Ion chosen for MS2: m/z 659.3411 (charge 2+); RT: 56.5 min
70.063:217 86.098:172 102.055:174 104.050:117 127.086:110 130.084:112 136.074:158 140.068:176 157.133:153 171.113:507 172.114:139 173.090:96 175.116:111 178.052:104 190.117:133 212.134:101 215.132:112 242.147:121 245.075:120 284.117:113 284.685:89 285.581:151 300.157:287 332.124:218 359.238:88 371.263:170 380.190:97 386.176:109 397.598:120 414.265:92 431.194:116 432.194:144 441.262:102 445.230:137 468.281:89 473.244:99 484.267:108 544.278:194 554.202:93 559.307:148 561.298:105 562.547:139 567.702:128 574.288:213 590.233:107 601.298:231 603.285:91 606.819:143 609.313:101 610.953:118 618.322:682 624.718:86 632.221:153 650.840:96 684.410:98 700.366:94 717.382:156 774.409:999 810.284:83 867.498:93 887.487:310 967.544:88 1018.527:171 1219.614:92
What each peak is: 175.116 -> y(1) | 359.238 -> y(3) | 561.298 -> y(5) | 618.322 -> y(6) | 717.382 -> y(7) | 774.409 -> y(8) | 887.487 -> y(9) | 1018.527 -> y(10) | 574.288 -> y(11)++ | 171.113 -> b(2) | 300.157 -> b(3) | 431.194 -> b(4) | 544.278 -> b(5) | 601.298 -> b(6) | 700.366 -> b(7) | 650.840 -> prec-NH3++ | 332.124 -> int. AEM | 86.098 -> immonium L/I | 102.055 -> immonium E | 104.050 -> immonium M
Proposed peptide: VAEMIGVGSDAIR
How sure: high, 90%
Modifications: none | Chemical formula: C55H96N16O19S | Matched intensity: 49% | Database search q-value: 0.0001 | Source protein: Aromatic-L-amino-acid decarboxylase (HFX_2597, I3R7R5) | Precursor neutral mass: 1316.668 Da | Residues the ladder does not order: V1-A2, S9-D10, A11-I12

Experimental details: Sample source (organism): Haloferax mediterranei ATCC 33500. Experimental condition: strain: R-4 (ATCC 33500); material: membrane fraction (detergent micelles); genotype: wild type; treatment: anaerobic with 50 mM nitrate (denitrifying); time: 6 days anaerobic incubation; medium: 20% salt water with 0.5% yeast extract; extract: Triton X-100 solubilised membrane proteins; method: reversed-phase peptide LC, positive ESI QTOF, Auto MS/MS. Enzymatic digestion was performed using trypsin. How were the ions fragmented? By CID.